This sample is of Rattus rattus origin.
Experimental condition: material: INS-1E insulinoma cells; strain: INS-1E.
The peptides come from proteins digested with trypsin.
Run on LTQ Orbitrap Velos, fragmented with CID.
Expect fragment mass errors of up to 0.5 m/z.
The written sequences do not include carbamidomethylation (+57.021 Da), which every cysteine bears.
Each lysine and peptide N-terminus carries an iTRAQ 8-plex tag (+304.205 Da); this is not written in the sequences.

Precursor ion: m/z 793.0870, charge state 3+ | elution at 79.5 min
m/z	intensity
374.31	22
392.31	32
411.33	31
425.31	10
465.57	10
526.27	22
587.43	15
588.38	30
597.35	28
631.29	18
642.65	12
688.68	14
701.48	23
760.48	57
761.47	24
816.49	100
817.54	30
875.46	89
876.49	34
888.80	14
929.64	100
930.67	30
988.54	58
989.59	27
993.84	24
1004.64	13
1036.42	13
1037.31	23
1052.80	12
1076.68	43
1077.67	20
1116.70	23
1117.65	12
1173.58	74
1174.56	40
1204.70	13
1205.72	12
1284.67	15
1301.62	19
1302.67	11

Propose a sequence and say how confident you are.
SPVLDLFQGQLDYADHVR (99%)

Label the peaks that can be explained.
392.31 → b(1)
411.33 → y(3)
465.57 → b(6)^2
526.27 → y(4)
587.43 → y(10)^2
588.38 → b(3)
597.35 → y(5)
631.29 → b(9)^2
701.48 → b(4)
760.48 → y(6)
761.47 → y(6)+i
816.49 → b(5)
817.54 → b(5)+i
875.46 → y(7)
876.49 → y(7)+i
929.64 → b(6)
930.67 → b(6)+i
988.54 → y(8)
989.59 → y(8)+i
993.84 → y(17)^2
1052.80 → b(16)^2
1076.68 → b(7)
1077.67 → b(7)+i
1116.70 → y(9)
1117.65 → y(9)+i
1173.58 → y(10)
1174.56 → y(10)+i
1204.70 → b(8)
1205.72 → b(8)+i
1284.67 → y(11)-NH3
1301.62 → y(11)
1302.67 → y(11)+i